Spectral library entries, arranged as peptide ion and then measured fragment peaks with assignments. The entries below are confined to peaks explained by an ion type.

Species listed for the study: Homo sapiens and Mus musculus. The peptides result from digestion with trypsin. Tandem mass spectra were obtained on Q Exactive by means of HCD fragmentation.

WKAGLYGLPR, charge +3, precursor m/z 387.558
136.076 ... 100 [imm. Y]
442.277 ... 95 [y(4)+]
86.097 ... 73 [imm. L/I]
272.172 ... 50 [y(2)+]
175.119 ... 26 [y(1)+]
255.145 ... 23 [y(2)-NH3+]
84.081 ... 22 [imm. K-NH3]
159.092 ... 20 [imm. W]
605.341 ... 19 [y(5)+]
385.256 ... 9 [y(3)+]
315.178 ... 8 [b(2)+]
426.215 ... 7 [b(4)-NH3+]
298.154 ... 6 [b(2)-NH3+]
136.590 ... 5 [y(2)++]
487.794 ... 5 [y(9)++]
775.448 ... 5 [y(7)+]
556.325 ... 5 [b(5)+]
Match probability: 0.99

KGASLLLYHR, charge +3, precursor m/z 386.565
86.097 ... 100 [imm. L/I]
175.119 ... 30 [y(1)+]
84.081 ... 26 [imm. K-NH3]
136.076 ... 26 [imm. Y]
120.081 ... 15 [b(3)-H2O++]
475.242 ... 15 [y(3)+]
110.072 ... 12 [imm. H]
588.327 ... 10 [y(4)+]
457.278 ... 6 [b(5)+]
312.180 ... 5 [y(2)+]
112.087 ... 4 [imm. R-NH3]
570.361 ... 4 [b(6)+]
158.092 ... 3 [y(1)-NH3+]
Match probability: 0.99